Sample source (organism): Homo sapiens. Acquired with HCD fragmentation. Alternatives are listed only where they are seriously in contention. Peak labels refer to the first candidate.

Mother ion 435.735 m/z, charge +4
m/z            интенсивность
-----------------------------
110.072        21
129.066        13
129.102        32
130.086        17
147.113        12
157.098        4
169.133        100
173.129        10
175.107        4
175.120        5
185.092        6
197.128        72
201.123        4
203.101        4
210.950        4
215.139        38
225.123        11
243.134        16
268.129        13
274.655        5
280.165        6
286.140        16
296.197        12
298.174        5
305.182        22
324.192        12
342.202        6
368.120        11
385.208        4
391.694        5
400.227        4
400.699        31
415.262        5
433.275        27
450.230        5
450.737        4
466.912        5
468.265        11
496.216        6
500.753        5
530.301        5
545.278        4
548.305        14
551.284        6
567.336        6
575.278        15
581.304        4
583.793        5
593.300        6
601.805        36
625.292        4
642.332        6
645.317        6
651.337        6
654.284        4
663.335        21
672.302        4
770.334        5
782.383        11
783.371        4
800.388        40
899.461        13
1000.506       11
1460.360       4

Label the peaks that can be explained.
y_1 +K = 147.113, y_3 +GT = 305.182, y_4 +K = 433.275, y_5 +D = 548.305, y_5 2+ = 274.655, y_6 +D = 663.335, y_7 +H = 800.388, y_7 2+ = 400.699, y_8 +V = 899.461, y_8 2+ = 450.230, y_9 +T = 1000.506, y_9 2+ = 500.753, y_10 2+ +T = 551.284, y_11 2+ +T = 601.805, y_12 2+ +V = 651.337, y_13 3+ +P = 466.912, b_2 +EI = 243.134, b_3 +V = 342.202, y_1-H2O = 129.102, y_1-NH3 = 130.086, y_4-H2O = 415.262, y_6-H2O = 645.317, y_7-H2O = 782.383, y_7-NH3 = 783.371, y_7-H2O 2+ = 391.694, y_12-H2O 2+ = 642.332, b_2-H2O = 225.123, b_3-H2O = 324.192, a_2 = 215.139, int VP-CO = 169.133, int VT-CO = 173.129, int TT-CO = 175.107, int TT-H2O = 185.092, int VP = 197.128, int VT = 201.123, int TT = 203.101, int PVT-H2O = 280.165, int VPV = 296.197, int PVT = 298.174, int HDD = 368.120, int HDDK = 496.216, immonium H = 110.072

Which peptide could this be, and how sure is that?
EIVPVTTTVHDDKGTK
Estimated confidence: very high, 99%

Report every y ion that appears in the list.
y1, y3, y4, y5, y6, y7, y8, y9, y10, y11, y12 and y13.

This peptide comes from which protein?
3-ketoacyl-CoA thiolase, peroxisomal (ACAA1, P09110), residues 222 to 237.

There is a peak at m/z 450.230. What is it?
Ion: y_8 2+. m/z: 450.230. Corresponds to the last 8 residues (VHDDKGTK), charge 2+.